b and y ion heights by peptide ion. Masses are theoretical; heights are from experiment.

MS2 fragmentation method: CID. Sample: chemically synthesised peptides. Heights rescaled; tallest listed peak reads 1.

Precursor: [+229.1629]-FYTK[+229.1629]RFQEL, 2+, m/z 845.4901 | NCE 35
```text
377.239: 0.08 b1
499.807: 0.02 b4^2+
525.319: 0.02 y6^2+
540.302: 0.04 b2
575.843: 0.02 y7^2+
577.858: 0.14 b5^2+
641.350: 0.03 b3
651.392: 0.04 b6^2+
657.374: 0.05 y8^2+
692.373: 0.06 y5
715.421: 0.34 b7^2+
779.943: 1.00 b8^2+
998.608: 0.03 b4
1049.630: 0.04 y6
1150.678: 0.08 y7
1154.709: 0.01 b5
1313.741: 0.12 y8
```

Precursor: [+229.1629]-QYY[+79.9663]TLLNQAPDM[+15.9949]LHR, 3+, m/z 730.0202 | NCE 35
```text
213.135: 0.06 y3^2+
286.652: 0.04 y4^2+
312.178: 0.08 y2
344.166: 0.04 y5^2+
358.229: 0.08 b1
392.692: 0.10 y6^2+
425.262: 0.25 y3
428.211: 0.10 y7^2+
492.240: 0.04 y8^2+
521.292: 0.13 b2
549.261: 0.17 y9^2+
572.297: 0.12 y4
605.803: 0.15 y10^2+
662.346: 0.04 y11^2+
687.324: 0.27 y5
712.869: 0.44 y12^2+
764.322: 0.08 b3
784.377: 1.00 y6
834.384: 0.06 y13^2+
855.414: 0.29 y7
865.369: 0.21 b4
915.916: 0.08 y14^2+
978.453: 0.44 b5
983.473: 0.10 y8
1007.471: 0.19 b14^2+
1091.538: 0.40 b6
1097.516: 0.08 y9
1205.581: 0.12 b7
1333.639: 0.06 b8
1404.676: 0.08 b9
```

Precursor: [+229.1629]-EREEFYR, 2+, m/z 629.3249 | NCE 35
```text
338.182: 0.09 y2
359.213: 0.31 b1
372.172: 0.03 y5^2+
387.203: 0.14 b4^2+
450.222: 0.59 y6^2+
460.737: 0.10 b5^2+
485.251: 1.00 y3
515.314: 0.50 b2
542.269: 0.49 b6^2+
614.293: 0.80 y4
644.357: 0.42 b3
743.336: 0.43 y5
773.399: 0.95 b4
899.437: 0.28 y6
920.468: 0.11 b5
1083.531: 0.61 b6
```

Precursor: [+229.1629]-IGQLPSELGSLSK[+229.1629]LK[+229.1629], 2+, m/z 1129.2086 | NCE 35
```text
343.254: 0.05 b1
376.276: 0.06 y1
400.276: 0.07 b2
489.360: 0.05 y2
528.334: 0.32 b3
595.897: 0.01 y7^2+
641.418: 0.37 b4
652.439: 0.02 y8^2+
738.471: 0.01 b5
809.003: 0.12 y11^2+
825.503: 0.03 b6
846.618: 0.07 y3
865.545: 0.07 y12^2+
885.032: 0.09 b13^2+
929.574: 0.02 y13^2+
933.650: 0.17 y4
941.574: 0.14 b14^2+
954.546: 0.20 b7
958.085: 0.22 y14^2+
1046.734: 0.06 y5
1067.630: 0.16 b8
1133.766: 0.04 y6
1190.787: 0.23 y7
1211.683: 0.05 b10
1303.871: 0.21 y8
1324.767: 0.06 b11
1411.799: 0.03 b12
1432.914: 0.06 y9
1519.946: 0.05 y10
1616.999: 1.00 y11
1730.083: 0.15 y12
1769.057: 0.05 b13
1858.141: 0.02 y13
1882.141: 0.11 b14
1915.163: 0.17 y14
```

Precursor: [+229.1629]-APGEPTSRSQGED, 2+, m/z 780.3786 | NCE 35
```text
301.207: 0.40 b1
398.260: 0.01 b2
455.282: 0.04 b3
488.720: 0.01 y9^2+
513.282: 0.12 b8^2+
535.199: 0.02 y5
556.799: 0.13 b9^2+
581.752: 0.02 y11^2+
584.324: 0.49 b4
620.828: 0.12 b10^2+
630.279: 0.15 y12^2+
649.339: 0.08 b11^2+
681.377: 0.02 b5
691.301: 0.04 y6
713.860: 0.80 b12^2+
782.425: 0.01 b6
869.457: 0.03 b7
879.380: 0.02 y8
976.433: 0.61 y9
1025.558: 0.02 b8
1105.476: 0.03 y10
1162.497: 0.06 y11
1259.550: 1.00 y12
```

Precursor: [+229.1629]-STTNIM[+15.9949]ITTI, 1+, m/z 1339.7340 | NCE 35
```text
418.250: 0.03 b2
519.298: 0.08 b3
633.341: 0.48 b4
746.425: 0.99 b5
893.460: 0.79 b6
1006.544: 1.00 b7
1107.592: 0.82 b8
1208.639: 0.64 b9
```